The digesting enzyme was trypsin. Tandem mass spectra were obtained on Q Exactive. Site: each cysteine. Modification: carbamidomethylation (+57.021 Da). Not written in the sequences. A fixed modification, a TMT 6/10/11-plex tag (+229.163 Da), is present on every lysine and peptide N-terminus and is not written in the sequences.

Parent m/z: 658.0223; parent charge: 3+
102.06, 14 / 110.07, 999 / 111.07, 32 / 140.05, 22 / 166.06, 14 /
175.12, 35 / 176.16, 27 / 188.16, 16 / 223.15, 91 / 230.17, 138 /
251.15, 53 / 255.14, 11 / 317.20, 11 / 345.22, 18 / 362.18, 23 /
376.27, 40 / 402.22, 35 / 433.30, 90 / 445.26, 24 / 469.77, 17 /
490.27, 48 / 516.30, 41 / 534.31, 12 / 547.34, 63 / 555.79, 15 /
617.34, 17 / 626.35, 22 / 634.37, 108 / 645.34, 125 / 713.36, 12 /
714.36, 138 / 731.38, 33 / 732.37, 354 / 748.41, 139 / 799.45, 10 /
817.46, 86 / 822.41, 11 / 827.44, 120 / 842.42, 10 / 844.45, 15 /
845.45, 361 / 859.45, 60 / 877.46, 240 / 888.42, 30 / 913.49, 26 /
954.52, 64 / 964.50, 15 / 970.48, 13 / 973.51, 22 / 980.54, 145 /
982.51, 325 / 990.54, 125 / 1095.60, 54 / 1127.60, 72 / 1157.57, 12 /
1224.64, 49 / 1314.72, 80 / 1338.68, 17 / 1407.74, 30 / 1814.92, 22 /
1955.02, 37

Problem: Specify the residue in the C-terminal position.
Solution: K, lysine.

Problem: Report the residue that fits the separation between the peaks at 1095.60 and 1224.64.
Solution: The peaks are 129.04 apart, matching glutamate (E) with residue mass 129.04.

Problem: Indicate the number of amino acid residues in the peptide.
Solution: It contains 15 residues.

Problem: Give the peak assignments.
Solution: 376.27 = y1 +K, 433.30 = y2 +G, 547.34 = y3 +N, 634.37 = y4 +S, 748.41 = y5 +N, 877.46 = y6 +E, 990.54 = y7 +I, 1127.60 = y8 +H, 317.20 = b1 +S, 445.26 = b3 +GA, 516.30 = b4 +A, 645.34 = b5 +E, 732.37 = b6 +S, 845.45 = b7 +I, 982.51 = b8 +H, 1095.60 = b9 +I, 1224.64 = b10 +E, 1338.68 = b11 +N, 713.36 = b12²⁺ +S, 617.34 = y4-NH3, 731.38 = y5-NH3, 859.45 = y6-H2O, 973.51 = y7-NH3, 555.79 = y8-NH3²⁺, 714.36 = b6-H2O, 827.44 = b7-H2O, 964.50 = b8-H2O, 817.46 = a7, 954.52 = a8, 223.15 = int IH-CO, 251.15 = int IH, 102.06 = imm. E, 110.07 = imm. H, 230.17 = whole tag, 111.07 = imm. H+i

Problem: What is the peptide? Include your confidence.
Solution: {"SGAAESIHIENSNGK": 0.99}